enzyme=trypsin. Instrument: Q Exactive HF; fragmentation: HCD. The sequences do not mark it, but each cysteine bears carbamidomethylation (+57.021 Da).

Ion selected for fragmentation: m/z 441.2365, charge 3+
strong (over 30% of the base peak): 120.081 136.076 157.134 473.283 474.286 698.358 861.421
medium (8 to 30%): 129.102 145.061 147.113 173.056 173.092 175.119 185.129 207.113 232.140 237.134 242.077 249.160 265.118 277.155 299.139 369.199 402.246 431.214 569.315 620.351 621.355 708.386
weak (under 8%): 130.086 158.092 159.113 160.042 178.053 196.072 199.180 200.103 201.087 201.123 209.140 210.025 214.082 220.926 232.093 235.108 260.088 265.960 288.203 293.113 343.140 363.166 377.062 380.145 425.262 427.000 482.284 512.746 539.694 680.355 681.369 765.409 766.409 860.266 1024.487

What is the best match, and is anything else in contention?
  ALLYYESIHGR (prob. 99%)

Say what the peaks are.
136.076	immonium Y
157.134	a2
158.092	y1-NH3
175.119	y1
185.129	b2
232.140	y2
369.199	y3
380.145	internal-YES
431.214	y7^2
482.284	y4
512.746	y8^2
569.315	y5
698.358	y6
861.421	y7
1024.487	y8

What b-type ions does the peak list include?
b2.

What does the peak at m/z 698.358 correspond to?
m/z 698.358 is due to y6, that is, the last 6 residues (ESIHGR), charge 1+.

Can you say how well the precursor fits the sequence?
The error is +3.8 ppm relative to the theoretical m/z of 441.2348.